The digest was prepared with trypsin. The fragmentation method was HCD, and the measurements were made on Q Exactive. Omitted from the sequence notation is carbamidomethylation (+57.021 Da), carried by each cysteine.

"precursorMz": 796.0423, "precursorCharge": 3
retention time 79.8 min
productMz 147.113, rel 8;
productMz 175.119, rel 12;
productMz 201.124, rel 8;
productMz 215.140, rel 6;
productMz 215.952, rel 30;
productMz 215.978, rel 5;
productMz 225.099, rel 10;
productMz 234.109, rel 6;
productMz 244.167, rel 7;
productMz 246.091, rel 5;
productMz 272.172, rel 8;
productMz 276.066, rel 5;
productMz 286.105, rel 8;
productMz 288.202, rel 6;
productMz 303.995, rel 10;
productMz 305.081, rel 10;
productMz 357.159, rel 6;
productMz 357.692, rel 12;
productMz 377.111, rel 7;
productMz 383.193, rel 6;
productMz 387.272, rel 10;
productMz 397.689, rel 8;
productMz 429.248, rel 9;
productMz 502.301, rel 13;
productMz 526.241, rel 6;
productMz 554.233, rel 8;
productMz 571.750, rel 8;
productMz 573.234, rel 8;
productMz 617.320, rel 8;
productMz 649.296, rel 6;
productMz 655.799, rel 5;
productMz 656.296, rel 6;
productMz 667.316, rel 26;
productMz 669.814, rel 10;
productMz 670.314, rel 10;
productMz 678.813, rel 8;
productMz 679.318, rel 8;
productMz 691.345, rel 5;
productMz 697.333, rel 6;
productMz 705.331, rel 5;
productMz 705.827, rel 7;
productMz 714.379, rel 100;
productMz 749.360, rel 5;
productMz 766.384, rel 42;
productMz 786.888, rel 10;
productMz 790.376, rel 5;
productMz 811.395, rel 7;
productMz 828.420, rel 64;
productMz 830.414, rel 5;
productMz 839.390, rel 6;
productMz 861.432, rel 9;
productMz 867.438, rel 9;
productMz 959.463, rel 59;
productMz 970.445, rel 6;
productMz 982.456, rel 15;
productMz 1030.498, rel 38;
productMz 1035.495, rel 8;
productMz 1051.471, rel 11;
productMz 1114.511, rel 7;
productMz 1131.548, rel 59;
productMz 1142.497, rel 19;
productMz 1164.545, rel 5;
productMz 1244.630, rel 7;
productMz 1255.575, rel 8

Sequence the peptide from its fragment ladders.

The neutral mass of the precursor (m/z 796.0423, 3+) is 2385.105 Da.

From a start of water plus a proton (19.018), the y ions read from the C-terminal end:
y1 175.119: +156.101 = R
y2 288.202: +113.083 = L/I
y3 387.272: +99.070 = V
y4 502.301: +115.029 = D
y5 617.320: +115.019 = D
y6 714.379: +97.059 = P
y7 828.420: +114.041 = N
y8 959.463: +131.043 = M
y9 1030.498: +71.035 = A
y10 1131.548: +101.050 = T
y11 1244.630: +113.082 = L/I
From the last y ion up to MH+: 1141.48 = a stretch of undetermined residues

Take a proton (1.007) as the start and read the b series from the N-terminus:
b2 225.099: +224.092 = a gap (could be H + S, in either order)
b? 554.233: +329.134 = a stretch of undetermined residues
b? 667.316: +113.083 = L/I
b? 766.384: +99.068 = V
b? 867.438: +101.054 = T
b? 982.456: +115.018 = D
b? 1142.497: +160.041 = C(+57.02)
b? 1255.575: +113.078 = L/I

The steps fix <gap 224.092><gap 329.134>LVTDCLTAMNPDDVLR, where a mass stands for residues that they leave open. L stands for leucine or isoleucine, which have the same mass.

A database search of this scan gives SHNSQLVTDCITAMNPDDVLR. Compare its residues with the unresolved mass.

224.092: SH, 224.091 by calculation
329.134: NSQ, 329.134 by calculation
The peptide's calculated mass is 2385.105 Da.

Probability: 0.99
Peak assignments:
175.119 y(1)
201.124 int VT
215.140 int IT
225.099 b(2)
246.091 int MN
276.066 int DC
288.202 y(2)
357.692 y(6)^2
377.111 int TDC
387.272 y(3)
502.301 y(4)
526.241 a(5)
554.233 b(5)
571.750 b(10)^2
617.320 y(5)
667.316 b(6)
669.814 b(12)-18^2
670.314 b(12)-18^2 iso1
678.813 b(12)^2
679.318 b(12)^2 iso1
705.331 b(13)-18^2
705.827 b(13)-17^2
714.379 y(6)
749.360 b(7)-17
766.384 b(7)
811.395 y(7)-17
828.420 y(7)
867.438 b(8)
959.463 y(8)
982.456 b(9)
1030.498 y(9)
1114.511 y(10)-17
1131.548 y(10)
1142.497 b(10)
1244.630 y(11)
1255.575 b(11)